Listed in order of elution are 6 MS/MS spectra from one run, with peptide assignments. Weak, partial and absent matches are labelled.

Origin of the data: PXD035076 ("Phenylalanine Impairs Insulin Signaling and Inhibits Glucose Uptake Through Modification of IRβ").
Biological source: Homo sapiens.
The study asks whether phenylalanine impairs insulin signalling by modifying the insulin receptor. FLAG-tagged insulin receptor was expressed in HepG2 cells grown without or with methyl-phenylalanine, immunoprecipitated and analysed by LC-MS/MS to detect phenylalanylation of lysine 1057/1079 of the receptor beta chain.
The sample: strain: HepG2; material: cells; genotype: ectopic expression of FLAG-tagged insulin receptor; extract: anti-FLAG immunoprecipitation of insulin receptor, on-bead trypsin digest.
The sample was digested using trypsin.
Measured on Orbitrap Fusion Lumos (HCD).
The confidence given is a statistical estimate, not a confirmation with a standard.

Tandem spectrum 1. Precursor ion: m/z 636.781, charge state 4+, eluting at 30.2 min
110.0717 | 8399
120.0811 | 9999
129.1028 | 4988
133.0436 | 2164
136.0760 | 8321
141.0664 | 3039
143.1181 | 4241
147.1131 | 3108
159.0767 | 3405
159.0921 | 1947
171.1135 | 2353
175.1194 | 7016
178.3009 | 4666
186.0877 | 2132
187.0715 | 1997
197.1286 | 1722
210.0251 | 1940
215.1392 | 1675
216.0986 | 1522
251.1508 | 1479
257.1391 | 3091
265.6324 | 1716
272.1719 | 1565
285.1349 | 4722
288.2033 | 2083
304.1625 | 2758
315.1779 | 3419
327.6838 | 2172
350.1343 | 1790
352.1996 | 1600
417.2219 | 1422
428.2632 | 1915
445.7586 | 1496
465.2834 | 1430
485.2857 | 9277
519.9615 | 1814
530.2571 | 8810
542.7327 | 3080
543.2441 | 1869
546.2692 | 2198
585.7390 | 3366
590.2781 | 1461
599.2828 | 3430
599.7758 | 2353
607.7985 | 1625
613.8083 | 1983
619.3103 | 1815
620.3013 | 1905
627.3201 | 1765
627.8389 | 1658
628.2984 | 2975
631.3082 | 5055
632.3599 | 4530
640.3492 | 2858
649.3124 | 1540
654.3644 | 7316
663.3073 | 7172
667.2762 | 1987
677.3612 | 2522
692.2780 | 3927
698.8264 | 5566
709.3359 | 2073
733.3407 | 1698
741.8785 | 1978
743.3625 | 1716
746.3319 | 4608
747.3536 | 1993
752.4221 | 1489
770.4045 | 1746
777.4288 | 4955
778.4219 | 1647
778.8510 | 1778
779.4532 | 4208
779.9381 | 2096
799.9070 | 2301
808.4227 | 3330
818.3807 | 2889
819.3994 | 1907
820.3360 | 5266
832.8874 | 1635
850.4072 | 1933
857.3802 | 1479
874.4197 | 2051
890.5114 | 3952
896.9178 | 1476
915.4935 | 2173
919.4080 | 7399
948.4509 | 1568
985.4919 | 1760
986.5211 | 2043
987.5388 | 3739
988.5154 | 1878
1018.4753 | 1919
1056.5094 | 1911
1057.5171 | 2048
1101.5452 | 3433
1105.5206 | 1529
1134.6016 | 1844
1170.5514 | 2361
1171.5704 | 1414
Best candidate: HFTGY[+79.9663]RIELQAC[+57.0215]NQDTPEER [near certain]
PTMs: phosphorylation on Y5 and carbamidomethylation on C12; Protein: Insulin receptor (INSR, P06213); Precursor neutral mass: 2543.095 Da; Order taken from the database: H1-F2, T3-Y5, R6-E8, N13-Q14, P17-E18
Explained peaks: 120.0811 immonium F | 530.2571 y4 | 110.0717 immonium H | 136.0760 immonium Y | 663.3073 b10^2 | 175.1194 y1 | 698.8264 b11^2 | 631.3082 y5 | 285.1349 b2 | 746.3319 y6 | 599.2828 b9^2 | 257.1391 a2 | 542.7327 b8^2 | 304.1625 y2 | 133.0436 immonium C(cam) | 620.3013 y15^3 | 778.8510 b12^2 | 265.6324 y4^2 | 590.2781 b9-H2O^2

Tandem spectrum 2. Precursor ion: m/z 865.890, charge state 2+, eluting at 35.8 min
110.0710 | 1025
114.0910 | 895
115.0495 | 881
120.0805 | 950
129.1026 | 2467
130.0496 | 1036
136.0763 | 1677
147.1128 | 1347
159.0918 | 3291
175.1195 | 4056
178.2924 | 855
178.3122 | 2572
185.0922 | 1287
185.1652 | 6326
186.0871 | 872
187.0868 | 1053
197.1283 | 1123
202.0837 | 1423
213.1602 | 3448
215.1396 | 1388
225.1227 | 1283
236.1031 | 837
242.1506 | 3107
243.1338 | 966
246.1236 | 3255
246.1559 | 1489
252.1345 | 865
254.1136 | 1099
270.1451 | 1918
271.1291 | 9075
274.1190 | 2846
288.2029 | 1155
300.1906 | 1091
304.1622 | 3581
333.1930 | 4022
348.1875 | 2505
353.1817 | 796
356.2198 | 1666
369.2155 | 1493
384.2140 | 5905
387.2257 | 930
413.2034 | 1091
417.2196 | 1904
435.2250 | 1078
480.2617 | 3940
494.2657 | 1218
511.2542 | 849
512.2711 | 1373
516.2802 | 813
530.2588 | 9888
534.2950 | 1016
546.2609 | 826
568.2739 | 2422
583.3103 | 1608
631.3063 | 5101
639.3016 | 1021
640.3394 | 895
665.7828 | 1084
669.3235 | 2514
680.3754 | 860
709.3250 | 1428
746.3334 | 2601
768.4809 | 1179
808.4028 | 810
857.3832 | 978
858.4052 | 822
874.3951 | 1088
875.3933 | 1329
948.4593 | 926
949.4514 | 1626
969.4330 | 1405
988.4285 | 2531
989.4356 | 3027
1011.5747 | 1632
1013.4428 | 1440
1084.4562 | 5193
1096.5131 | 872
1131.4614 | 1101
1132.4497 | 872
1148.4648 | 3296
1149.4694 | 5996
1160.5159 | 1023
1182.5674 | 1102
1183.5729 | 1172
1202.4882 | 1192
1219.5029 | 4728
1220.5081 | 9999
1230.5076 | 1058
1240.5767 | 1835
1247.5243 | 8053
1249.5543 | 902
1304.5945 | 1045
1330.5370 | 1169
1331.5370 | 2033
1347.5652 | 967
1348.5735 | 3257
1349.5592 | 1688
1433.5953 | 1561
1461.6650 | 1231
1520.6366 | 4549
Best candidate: [+27.9949]-IELQAC[+57.0215]NQDTPEER [very likely]
PTMs: formylation on the N-terminus and carbamidomethylation on C6; Protein: Insulin receptor (INSR, P06213); Precursor neutral mass: 1729.765 Da; Order taken from the database: I1-E2, P11-E12
Explained peaks: 530.2588 y4 | 271.1291 b2 | 384.2140 b3 | 631.3063 y5 | 1219.5029 y10 | 175.1195 y1 | 304.1622 y2 | 1148.4648 y9 | 989.4356 y8+i | 746.3334 y6 | 988.4285 y8 | 356.2198 a3 | 583.3103 b5 | 512.2711 b4 | 494.2657 b4-H2O | 1202.4882 y10-NH3 | 1330.5370 y11-NH3 | 874.3951 y7 | 857.3832 b7 | 1347.5652 y11 | 243.1338 a2 | 114.0910 a1

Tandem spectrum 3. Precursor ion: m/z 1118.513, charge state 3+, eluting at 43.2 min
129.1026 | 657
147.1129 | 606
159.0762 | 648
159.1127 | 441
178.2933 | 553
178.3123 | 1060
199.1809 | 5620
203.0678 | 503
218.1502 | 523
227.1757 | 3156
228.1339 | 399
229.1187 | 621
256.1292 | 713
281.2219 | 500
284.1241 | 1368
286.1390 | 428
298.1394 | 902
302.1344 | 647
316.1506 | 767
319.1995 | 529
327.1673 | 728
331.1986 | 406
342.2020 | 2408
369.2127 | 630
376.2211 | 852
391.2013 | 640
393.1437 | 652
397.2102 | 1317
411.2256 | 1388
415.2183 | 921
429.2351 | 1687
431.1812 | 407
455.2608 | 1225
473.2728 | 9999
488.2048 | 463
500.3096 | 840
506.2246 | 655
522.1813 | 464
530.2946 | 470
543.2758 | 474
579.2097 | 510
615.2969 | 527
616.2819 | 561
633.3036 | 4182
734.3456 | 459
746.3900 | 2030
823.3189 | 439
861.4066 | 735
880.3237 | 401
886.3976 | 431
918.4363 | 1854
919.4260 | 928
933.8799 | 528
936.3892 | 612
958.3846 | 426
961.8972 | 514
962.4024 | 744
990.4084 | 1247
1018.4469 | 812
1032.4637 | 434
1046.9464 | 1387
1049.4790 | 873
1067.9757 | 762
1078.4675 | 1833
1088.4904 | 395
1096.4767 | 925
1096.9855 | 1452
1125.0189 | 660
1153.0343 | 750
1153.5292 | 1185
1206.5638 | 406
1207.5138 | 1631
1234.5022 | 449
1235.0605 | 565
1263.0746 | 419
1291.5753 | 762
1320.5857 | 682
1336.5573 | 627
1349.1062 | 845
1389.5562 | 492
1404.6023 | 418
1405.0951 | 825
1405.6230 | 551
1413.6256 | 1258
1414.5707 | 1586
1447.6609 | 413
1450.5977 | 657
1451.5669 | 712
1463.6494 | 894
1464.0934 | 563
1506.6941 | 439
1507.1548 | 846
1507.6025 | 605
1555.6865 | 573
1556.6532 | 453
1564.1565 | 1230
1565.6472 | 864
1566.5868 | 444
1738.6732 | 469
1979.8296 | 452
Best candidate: ILDSVEDNYIVLNKD[+57.0215]DNEEC[+57.0215]GDIC[+57.0215]PGTAK [long shot]; else ILDSVEDNYIVLNKDD[+57.0215]NEEC[+57.0215]GDIC[+57.0215]PGTAK [long shot]; else ILDSVEDNYIVLNK[+57.0215]DDNEEC[+57.0215]GDIC[+57.0215]PGTAK [long shot]
These differ only in where the modification sits.
Precursor neutral mass: 3352.517 Da
Explained peaks for the first candidate: 473.2728 y5 | 199.1809 a2 | 633.3036 y6 | 227.1757 b2 | 342.2020 b3 | 746.3900 y7 | 918.4363 y9 | 1078.4675 y10 | 429.2351 b4 | 1207.5138 y11 | 1096.9855 y19^2+i | 411.2256 b4-H2O | 1046.9464 y18^2 | 284.1241 internal DSV-H2O | 1413.6256 y24^2 | 990.4084 y17^2 | 1564.1565 y27^2 | 455.2608 y5-H2O | 1153.5292 y20^2+i | 1096.4767 y19^2 | 415.2183 internal LDSV | 298.1394 internal LDS-H2O | 1049.4790 b9 | 1565.6472 y14 | 376.2211 y4 | 1349.1062 y23^2 | 1405.0951 y24-NH3^2 | 316.1506 internal LDS | 1291.5753 y22^2 | 1153.0343 y20^2 | 861.4066 y8 | 327.1673 internal PGTA | 256.1292 internal PGT | 129.1026 y1-H2O | 1450.5977 y13 | 506.2246 internal DNYI | 393.1437 internal DNY | 159.0762 internal GT | 302.1344 internal DSV | 391.2013 internal NYI | 1336.5573 y12 | 229.1187 internal LD | 147.1129 y1 | 1555.6865 y27-NH3^2 | 616.2819 y6-NH3 | 319.1995 y3 | 615.2969 y6-H2O | 218.1502 y2 | 203.0678 internal DS | 522.1813 internal EDNY | 1979.8296 y17 | 1032.4637 b9-NH3 | 286.1390 internal GDI | 1404.6023 y24-H2O^2 | 431.1812 internal DSVE | 228.1339 y5-H2O^2

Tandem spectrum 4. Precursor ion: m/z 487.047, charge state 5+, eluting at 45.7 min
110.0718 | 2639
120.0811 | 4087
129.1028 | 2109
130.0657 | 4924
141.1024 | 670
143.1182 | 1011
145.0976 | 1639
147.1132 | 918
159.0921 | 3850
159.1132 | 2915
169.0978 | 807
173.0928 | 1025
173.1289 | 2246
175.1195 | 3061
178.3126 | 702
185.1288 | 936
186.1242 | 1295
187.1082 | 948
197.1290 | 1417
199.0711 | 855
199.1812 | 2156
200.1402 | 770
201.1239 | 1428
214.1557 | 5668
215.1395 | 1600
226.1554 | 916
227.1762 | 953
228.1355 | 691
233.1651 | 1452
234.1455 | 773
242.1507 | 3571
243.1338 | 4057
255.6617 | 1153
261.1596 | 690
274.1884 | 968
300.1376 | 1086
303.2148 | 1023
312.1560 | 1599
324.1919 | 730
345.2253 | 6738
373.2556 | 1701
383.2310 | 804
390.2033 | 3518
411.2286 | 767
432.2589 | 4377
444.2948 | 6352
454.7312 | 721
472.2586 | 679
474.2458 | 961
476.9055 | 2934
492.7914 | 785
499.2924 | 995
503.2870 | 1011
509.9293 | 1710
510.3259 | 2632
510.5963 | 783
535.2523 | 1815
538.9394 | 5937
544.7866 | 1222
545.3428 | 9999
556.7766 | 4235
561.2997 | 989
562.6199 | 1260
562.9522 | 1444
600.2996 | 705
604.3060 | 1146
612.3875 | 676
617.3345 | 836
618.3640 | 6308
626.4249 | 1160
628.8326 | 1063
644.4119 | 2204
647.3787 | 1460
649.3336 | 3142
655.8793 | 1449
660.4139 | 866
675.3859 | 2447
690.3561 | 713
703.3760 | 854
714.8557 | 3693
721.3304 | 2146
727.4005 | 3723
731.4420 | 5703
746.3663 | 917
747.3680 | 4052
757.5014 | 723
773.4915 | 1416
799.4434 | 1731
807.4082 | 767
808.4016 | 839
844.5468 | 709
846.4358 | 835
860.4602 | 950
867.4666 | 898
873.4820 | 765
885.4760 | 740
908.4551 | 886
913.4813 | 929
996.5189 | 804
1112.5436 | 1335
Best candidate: IEFLNEASVMK[+57.0215]GFTC[+57.0215]HHVVR [likely]
Precursor neutral mass: 2430.199 Da
Explained peaks: 538.9394 y13^3 | 556.7766 y9^2 | 120.0811 immonium F | 243.1338 b2 | 714.8557 y11^2 | 390.2033 b3 | 649.3336 y10^2 | 175.1195 y1 | 476.9055 y11^3 | 110.0718 immonium H | 509.9293 y12^3 | 373.2556 y3 | 215.1395 a2 | 647.3787 y5 | 562.9522 y14^3+i | 1112.5436 y9 | 562.6199 y14^3 | 255.6617 y4^2 | 503.2870 b4 | 274.1884 y2 | 908.4551 y7 | 617.3345 b5 | 807.4082 y6 | 324.1919 y5^2 | 454.7312 y7^2 | 600.2996 b5-NH3

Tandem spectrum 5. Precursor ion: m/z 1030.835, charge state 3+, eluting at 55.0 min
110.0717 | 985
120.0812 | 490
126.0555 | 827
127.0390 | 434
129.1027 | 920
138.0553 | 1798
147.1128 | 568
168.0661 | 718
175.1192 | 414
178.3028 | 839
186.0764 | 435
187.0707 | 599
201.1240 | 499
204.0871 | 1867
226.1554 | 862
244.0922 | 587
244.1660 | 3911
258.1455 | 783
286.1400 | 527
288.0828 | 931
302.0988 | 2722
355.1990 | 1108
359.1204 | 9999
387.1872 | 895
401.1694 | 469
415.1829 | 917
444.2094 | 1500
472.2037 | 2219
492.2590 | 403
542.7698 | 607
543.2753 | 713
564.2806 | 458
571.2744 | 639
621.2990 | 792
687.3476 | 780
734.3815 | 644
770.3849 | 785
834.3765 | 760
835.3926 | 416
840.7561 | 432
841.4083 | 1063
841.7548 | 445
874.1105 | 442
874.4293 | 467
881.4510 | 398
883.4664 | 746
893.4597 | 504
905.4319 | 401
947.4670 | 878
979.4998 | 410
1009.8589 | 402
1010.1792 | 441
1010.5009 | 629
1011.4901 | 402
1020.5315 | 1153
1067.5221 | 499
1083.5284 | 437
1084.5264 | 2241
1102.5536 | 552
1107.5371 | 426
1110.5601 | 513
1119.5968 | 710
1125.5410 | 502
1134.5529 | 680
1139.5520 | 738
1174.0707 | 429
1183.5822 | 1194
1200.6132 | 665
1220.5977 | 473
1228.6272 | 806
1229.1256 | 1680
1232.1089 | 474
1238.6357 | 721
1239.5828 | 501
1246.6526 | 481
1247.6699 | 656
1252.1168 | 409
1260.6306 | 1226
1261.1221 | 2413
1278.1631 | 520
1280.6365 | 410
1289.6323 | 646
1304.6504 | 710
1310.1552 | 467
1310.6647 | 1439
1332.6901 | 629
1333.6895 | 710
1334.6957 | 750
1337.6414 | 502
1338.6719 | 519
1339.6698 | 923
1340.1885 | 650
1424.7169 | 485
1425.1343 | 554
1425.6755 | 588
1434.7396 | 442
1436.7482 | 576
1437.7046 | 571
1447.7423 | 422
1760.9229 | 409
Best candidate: AD[+57.0215]DIVGPVTHEIFENNVVHLM[+15.9949]WQEPK [long shot]; else ADD[+57.0215]IVGPVTHEIFENNVVHLM[+15.9949]WQEPK [long shot]; else [+57.0215]-ADDIVGPVTHEIFENNVVHLM[+15.9949]WQEPK [long shot]
These differ only in where the modification sits.
Precursor neutral mass: 3089.483 Da
Explained peaks for the first candidate: 359.1204 b3 | 244.1660 y2 | 1261.1221 y21^2+i | 1084.5264 y8 | 472.2037 b4 | 1229.1256 y21-CH4SO^2+i | 444.2094 a4 | 1260.6306 y21^2 | 1183.5822 y9 | 1020.5315 y8-CH4SO | 355.1990 y3-H2O | 110.0717 immonium H | 129.1027 y1-H2O | 947.4670 y7 | 226.1554 y2-H2O | 1228.6272 y21-CH4SO^2 | 770.3849 y6-CH4SO | 687.3476 y5 | 834.3765 y6 | 883.4664 y7-CH4SO | 543.2753 a5 | 1119.5968 y9-CH4SO | 1304.6504 b12 | 571.2744 b5 | 542.7698 y8^2 | 244.0922 b2 | 147.1128 y1 | 1278.1631 y22-CH4SO^2 | 1125.5410 y18-NH3^2 | 120.0812 immonium F | 1232.1089 y20^2 | 401.1694 internal D[+57.0215]DI | 1310.1552 y22^2 | 564.2806 internal PVTHE | 1083.5284 y17^2 | 1252.1168 y21-NH3^2

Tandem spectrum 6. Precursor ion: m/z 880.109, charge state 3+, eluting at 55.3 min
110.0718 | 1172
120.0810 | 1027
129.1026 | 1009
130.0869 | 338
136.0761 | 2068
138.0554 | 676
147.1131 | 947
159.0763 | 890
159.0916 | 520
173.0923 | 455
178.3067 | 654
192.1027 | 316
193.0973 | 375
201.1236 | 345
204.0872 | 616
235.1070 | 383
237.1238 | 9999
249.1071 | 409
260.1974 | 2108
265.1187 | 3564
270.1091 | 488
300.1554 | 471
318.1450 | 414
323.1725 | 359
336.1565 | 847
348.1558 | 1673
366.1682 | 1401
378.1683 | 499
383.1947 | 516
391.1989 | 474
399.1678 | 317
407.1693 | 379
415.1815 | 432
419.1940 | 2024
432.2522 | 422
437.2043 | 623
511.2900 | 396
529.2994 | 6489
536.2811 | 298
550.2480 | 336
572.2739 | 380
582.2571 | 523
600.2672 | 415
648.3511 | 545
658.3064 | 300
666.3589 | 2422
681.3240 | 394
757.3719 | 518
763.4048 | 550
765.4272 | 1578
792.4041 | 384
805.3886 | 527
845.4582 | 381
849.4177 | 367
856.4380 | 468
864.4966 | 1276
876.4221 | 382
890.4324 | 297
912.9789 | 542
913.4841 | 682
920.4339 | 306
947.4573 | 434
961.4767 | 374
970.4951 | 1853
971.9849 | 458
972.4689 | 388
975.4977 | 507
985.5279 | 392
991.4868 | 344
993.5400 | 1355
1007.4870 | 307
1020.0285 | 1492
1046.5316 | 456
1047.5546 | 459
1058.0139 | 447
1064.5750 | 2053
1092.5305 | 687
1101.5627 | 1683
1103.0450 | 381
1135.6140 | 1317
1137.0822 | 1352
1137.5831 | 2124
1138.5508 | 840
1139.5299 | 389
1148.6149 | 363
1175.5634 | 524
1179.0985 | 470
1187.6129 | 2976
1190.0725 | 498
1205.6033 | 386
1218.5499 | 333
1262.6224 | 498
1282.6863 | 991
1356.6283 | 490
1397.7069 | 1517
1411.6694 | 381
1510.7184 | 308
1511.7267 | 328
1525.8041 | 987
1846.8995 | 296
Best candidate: TYTAYVDLE[+57.0215]KDFAAEVVHPGDLK [very likely]
PTMs: carbamidomethylation on E9; Protein: Tyrosine--tRNA ligase, cytoplasmic (YARS1, P54577); Precursor neutral mass: 2637.305 Da; Order taken from the database: T1-Y2, P19-D21
Explained peaks: 237.1238 a2 | 529.2994 y5 | 265.1187 b2 | 1187.6129 y21^2 | 666.3589 y6 | 1137.5831 y20^2+i | 260.1974 y2 | 136.0761 immonium Y | 1064.5750 y10 | 419.1940 b4-H2O | 970.4951 y17^2 | 1101.5627 y19^2 | 348.1558 b3-H2O | 765.4272 y7 | 1397.7069 y13 | 1020.0285 y18^2 | 366.1682 b3 | 993.5400 y9 | 1137.0822 y20^2 | 1135.6140 y11 | 864.4966 y8 | 110.0718 immonium H | 120.0810 immonium F | 129.1026 y1-H2O | 1282.6863 y12 | 1525.8041 y14 | 147.1131 y1 | 336.1565 internal YTA | 913.4841 y16^2+i | 437.2043 b4 | 763.4048 y14^2 | 648.3511 y6-H2O | 912.9789 y16^2 | 582.2571 b5-H2O | 383.1947 internal PGDL | 378.1683 internal YVD | 1190.0725 b21^2 | 1356.6283 b11 | 270.1091 internal PGD | 391.1989 internal KDF | 300.1554 internal LE[+57.0215] | 1179.0985 y21-NH3^2 | 856.4380 y15^2 | 1047.5546 y10-NH3 | 173.0923 internal TA | 415.1815 internal DLE[+57.0215] | 600.2672 b5 | 318.1450 internal YTA-H2O | 511.2900 y5-H2O | 681.3240 b6-H2O | 235.1070 internal AY | 572.2739 a5 | 407.1693 internal HPGD | 130.0869 y1-NH3